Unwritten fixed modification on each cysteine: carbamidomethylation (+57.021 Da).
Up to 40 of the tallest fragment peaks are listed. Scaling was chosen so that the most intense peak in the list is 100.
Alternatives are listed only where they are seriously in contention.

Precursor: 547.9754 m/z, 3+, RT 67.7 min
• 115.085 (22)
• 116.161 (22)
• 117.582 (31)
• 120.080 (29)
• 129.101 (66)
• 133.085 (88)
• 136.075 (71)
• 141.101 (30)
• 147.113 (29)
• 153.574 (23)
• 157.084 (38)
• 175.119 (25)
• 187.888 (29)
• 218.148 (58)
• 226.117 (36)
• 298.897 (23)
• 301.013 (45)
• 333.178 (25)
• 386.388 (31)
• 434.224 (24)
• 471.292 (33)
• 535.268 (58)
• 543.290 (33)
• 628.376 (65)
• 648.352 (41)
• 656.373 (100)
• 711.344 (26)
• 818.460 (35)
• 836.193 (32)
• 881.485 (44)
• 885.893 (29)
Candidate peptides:
1) DRGITLPAGLLTTDAK [99%]
Modifications: none; Bonds covered: 10 of 15; Source protein: Homoserine dehydrogenase (hom, A0A0K2GJN8); Location: 51-66
Explained peaks:
y1: 147.11
y2: 218.15
y3: 333.18
y4: 434.22
y5: 535.27
y6: 648.35
y8: 818.46
b5: 543.29
b6: 656.37
b9: 881.49
y1-H2O: 129.10
a6: 628.38
internal PAG: 226.12

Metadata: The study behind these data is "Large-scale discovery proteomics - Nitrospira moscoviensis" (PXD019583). Sample origin: Nitrospira moscoviensis. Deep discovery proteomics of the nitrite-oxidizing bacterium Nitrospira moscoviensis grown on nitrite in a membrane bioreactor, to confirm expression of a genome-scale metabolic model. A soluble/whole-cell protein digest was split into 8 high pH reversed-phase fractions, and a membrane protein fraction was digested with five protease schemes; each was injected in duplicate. Enzyme: trypsin. Analysis was carried out on Q Exactive.